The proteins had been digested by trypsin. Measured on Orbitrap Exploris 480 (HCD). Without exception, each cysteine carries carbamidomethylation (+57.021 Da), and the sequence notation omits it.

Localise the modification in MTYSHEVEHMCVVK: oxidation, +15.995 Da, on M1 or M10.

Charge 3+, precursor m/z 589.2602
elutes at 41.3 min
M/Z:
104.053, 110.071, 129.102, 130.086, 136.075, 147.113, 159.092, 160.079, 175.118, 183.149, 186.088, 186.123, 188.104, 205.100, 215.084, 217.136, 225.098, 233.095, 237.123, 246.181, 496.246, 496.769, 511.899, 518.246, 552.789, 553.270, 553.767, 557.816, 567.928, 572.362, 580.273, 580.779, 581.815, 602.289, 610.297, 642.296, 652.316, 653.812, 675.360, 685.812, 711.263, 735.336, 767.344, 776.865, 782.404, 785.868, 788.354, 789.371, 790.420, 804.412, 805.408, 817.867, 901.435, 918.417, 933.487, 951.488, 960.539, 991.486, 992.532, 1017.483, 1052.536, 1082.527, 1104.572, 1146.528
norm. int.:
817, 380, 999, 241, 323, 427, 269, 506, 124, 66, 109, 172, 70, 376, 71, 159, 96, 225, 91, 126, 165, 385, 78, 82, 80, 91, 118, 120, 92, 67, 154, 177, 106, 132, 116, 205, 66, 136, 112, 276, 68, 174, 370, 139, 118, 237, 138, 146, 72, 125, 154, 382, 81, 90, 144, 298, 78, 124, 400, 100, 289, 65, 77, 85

The site is M10, and the peptide is written MTYSHEVEHM(ox)CVVK. Fits M10, not M1: y11(2+) at 685.812, y12(2+) at 767.344 and y13(2+) at 817.867.

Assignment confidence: very strong
Annotated peaks: 104.053 is Imm-M; 110.071 is Imm-H; 129.102 is y1-H2O; 130.086 is y1-NH3; 136.075 is Imm-Y; 147.113 is y1; 205.100 is a2; 215.084 is b2-H2O; 233.095 is b2; 246.181 is y2; 511.899 is y12(3+); 567.928 is parent-CH4SO(3+); 610.297 is y10-CH4SO(2+); 642.296 is y10(2+); 652.316 is y5; 653.812 is y11-CH4SO(2+); 685.812 is y11(2+); 711.263 is b11(2+); 767.344 is y12(2+); 785.868 is y13-CH4SO(2+); 789.371 is y6; 817.867 is y13(2+); 918.417 is y7; 1017.483 is y8; 1082.527 is y9-CH4SO; 1146.528 is y9